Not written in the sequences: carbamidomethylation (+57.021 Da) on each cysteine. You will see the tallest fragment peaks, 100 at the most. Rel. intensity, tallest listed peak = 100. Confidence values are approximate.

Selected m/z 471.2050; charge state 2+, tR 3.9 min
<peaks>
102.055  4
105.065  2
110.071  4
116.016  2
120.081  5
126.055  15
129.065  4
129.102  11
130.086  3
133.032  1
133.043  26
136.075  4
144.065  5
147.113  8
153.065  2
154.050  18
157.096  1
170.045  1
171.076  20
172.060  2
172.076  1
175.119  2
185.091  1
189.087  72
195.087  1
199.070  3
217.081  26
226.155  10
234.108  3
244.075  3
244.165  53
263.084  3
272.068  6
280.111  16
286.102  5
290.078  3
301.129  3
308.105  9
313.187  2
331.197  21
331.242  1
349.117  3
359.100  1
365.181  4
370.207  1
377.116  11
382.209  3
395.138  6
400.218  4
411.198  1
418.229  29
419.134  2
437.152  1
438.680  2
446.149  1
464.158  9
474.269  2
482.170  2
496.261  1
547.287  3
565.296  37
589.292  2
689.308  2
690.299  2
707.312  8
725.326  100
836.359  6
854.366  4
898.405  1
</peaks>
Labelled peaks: [(147.113, "y1"), (244.165, "y2"), (331.197, "y3"), (418.229, "y4"), (565.296, "y5"), (725.326, "y6"), (854.366, "y7"), (217.081, "b2"), (129.102, "y1-H2O"), (130.086, "y1-NH3"), (226.155, "y2-H2O"), (313.187, "y3-H2O"), (400.218, "y4-H2O"), (547.287, "y5-H2O"), (707.312, "y6-H2O"), (836.359, "y7-H2O"), (199.070, "b2-H2O"), (359.100, "b3-H2O"), (189.087, "a2"), (349.117, "a3"), (157.096, "internal SP-CO"), (185.091, "internal SP"), (272.068, "internal EC-H2O"), (280.111, "internal CF-CO"), (290.078, "internal EC"), (308.105, "internal CF"), (395.138, "internal CFS"), (482.170, "internal CFSS"), (102.055, "imm E"), (120.081, "imm F"), (133.043, "imm C(cam)")]
Leading candidate: SECFSSPK
Est. probability: 0.99
Lower-ranked matches: none found
Chemical formula: C39H60N10O15S | Monoisotopic mass: 940.3960 Da | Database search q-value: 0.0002 | Observed mass: 940.395 Da | Residues the ladder does not order: none

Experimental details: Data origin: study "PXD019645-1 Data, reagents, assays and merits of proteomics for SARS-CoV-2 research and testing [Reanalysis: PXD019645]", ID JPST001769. The data also served to build spectral libraries for DIA and PRM assays of SARS-CoV-2 proteins. Enzyme: trypsin. Acquired on Orbitrap Fusion Lumos.